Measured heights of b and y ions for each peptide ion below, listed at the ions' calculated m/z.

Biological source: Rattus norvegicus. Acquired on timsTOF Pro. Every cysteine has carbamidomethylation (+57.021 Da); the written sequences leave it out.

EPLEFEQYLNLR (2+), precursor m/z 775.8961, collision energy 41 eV
227.1026: 164 (b(2))
288.2030: 438 (y(2))
340.1867: 253 (b(3))
402.2459: 89 (y(3))
469.2293: 219 (b(4))
515.3300: 739 (y(4))
678.3933: 999 (y(5))
745.3403: 150 (b(6))
806.4519: 493 (y(6))
873.3989: 301 (b(7))
935.4945: 602 (y(7))
1036.4622: 137 (b(8))
1082.5629: 540 (y(8))
1149.5463: 233 (b(9))
1211.6055: 410 (y(9))
1324.6896: 410 (y(10))

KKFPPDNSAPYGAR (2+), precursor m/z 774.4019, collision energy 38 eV
404.2656: 902 (b(3))
563.2936: 888 (y(5))
713.3981: 708 (b(6))
835.4057: 583 (y(8))
1047.4854: 999 (y(10))
1144.5382: 319 (y(11))
1302.6477: 541 (b(12))

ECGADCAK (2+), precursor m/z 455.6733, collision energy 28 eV
378.1806: 953 (y(3))
493.2075: 799 (y(4))
564.2446: 999 (y(5))
621.2661: 953 (y(6))
781.2968: 630 (y(7))

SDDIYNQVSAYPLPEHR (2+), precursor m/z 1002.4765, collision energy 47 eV
318.0932: 834 (b(3))
431.1772: 917 (b(4))
441.2205: 889 (y(3))
538.2732: 724 (y(4))
651.3573: 284 (y(5))
708.2835: 284 (b(6))
748.4100: 687 (y(6))
836.3421: 999 (b(7))
911.4734: 440 (y(7))
935.4105: 477 (b(8))
1022.4425: 806 (b(9))
1069.5425: 522 (y(9))
1168.6110: 715 (y(10))
1353.5957: 321 (b(12))
1410.7124: 394 (y(12))
1466.6798: 513 (b(13))

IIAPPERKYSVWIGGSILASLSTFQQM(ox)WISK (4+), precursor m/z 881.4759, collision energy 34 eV
234.1448: 611 (y(2))
347.2289: 805 (y(3))
533.3082: 999 (y(4))
542.2682: 917 (y(8)^2)
592.7921: 552 (y(9)^2)
636.3081: 760 (y(10)^2)
680.3436: 485 (y(5))
720.9036: 775 (b(12)^2)
777.4617: 679 (b(7))
805.9563: 701 (b(14)^2)
808.4022: 619 (y(6))
828.4267: 716 (y(14)^2)
877.9830: 723 (b(16)^2)
936.4608: 671 (y(7))
1026.5857: 641 (b(19)^2)
1070.1017: 544 (b(20)^2)
1083.5292: 410 (y(8))
1126.6437: 522 (b(21)^2)
1170.1597: 671 (b(22)^2)
1184.5769: 432 (y(9))
1384.6930: 179 (y(11))

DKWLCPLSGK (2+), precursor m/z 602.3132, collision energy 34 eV
291.1663: 999 (y(3))
430.2085: 344 (b(3))
501.3031: 753 (y(5))
543.2925: 917 (b(4))
661.3338: 737 (y(6))
703.3232: 639 (b(5))
774.4178: 557 (y(7))
913.4600: 442 (b(7))
960.4971: 966 (y(8))

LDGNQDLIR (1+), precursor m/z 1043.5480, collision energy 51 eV
401.2871: 699 (y(3))
528.2413: 682 (b(5))
644.3726: 455 (y(5))
756.3522: 479 (b(7))
815.4370: 999 (y(7))

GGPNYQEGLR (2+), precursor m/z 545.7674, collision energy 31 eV
326.1459: 241 (b(4))
345.2245: 381 (y(3))
474.2671: 599 (y(4))
489.2092: 281 (b(5))
602.3256: 572 (y(5))
765.3890: 999 (y(6))
803.3318: 164 (b(8))
879.4319: 622 (y(7))
976.4847: 223 (y(8))

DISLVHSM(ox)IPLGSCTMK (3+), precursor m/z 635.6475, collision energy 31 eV
447.2146: 309 (y(8)^2)
539.2316: 738 (y(4))
626.2637: 642 (y(5))
683.2851: 999 (y(6))
738.8540: 880 (y(13)^2)
795.3961: 595 (y(14)^2)
796.3692: 987 (y(7))
838.9120: 701 (y(15)^2)
893.4219: 666 (y(8))
899.4291: 262 (b(8))
1012.5132: 761 (b(9))
1377.6323: 701 (y(12))

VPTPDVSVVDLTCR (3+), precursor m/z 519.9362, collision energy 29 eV
335.1496: 224 (y(2))
395.2289: 302 (b(4))
436.1973: 372 (y(3))
549.2814: 418 (y(4))
664.3083: 999 (y(5))
763.3767: 354 (y(6))
795.4247: 171 (b(8))
862.4451: 148 (y(7))
949.4772: 84 (y(8))
1009.5201: 64 (b(10))

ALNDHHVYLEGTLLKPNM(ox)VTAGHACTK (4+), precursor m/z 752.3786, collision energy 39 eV
299.1714: 147 (b(3))
308.6472: 241 (y(5)^2)
337.1580: 235 (y(6)^2)
344.6617: 382 (b(6)^2)
372.6765: 419 (y(7)^2)
394.1959: 351 (b(7)^2)
408.1911: 296 (y(3))
414.1983: 229 (b(4))
423.2003: 199 (y(8)^2)
475.7276: 590 (b(8)^2)
479.2282: 205 (y(4))
532.2696: 257 (b(9)^2)
551.2573: 217 (b(5))
596.7909: 736 (b(10)^2)
603.2737: 205 (y(11)^2)
616.2872: 144 (y(5))
625.3016: 266 (b(11)^2)
651.8001: 999 (y(12)^2)
673.3086: 748 (y(6))
675.8255: 275 (b(12)^2)
688.3162: 348 (b(6))
715.8476: 483 (y(13)^2)
732.3675: 214 (b(13)^2)
744.3458: 580 (y(7))
772.3896: 440 (y(14)^2)
787.3846: 605 (b(7))
788.9095: 122 (b(14)^2)
828.9316: 174 (y(15)^2)
845.3934: 620 (y(8))
852.9570: 312 (b(15)^2)
879.4555: 153 (y(16)^2)
907.9662: 856 (y(17)^2)
944.4619: 150 (y(9))
950.4479: 321 (b(8))
958.5049: 89 (b(17)^2)
972.4875: 192 (y(18)^2)
1029.0295: 327 (y(19)^2)
1032.0226: 192 (b(18)^2)
1063.5320: 226 (b(9))
1091.4972: 150 (y(10))
1110.5612: 205 (y(20)^2)
1192.5746: 122 (b(10))
1205.5402: 98 (y(11))
1249.5961: 104 (b(11))
1264.6394: 134 (b(23)^2)
1302.5929: 211 (y(12))
1350.6437: 159 (b(12))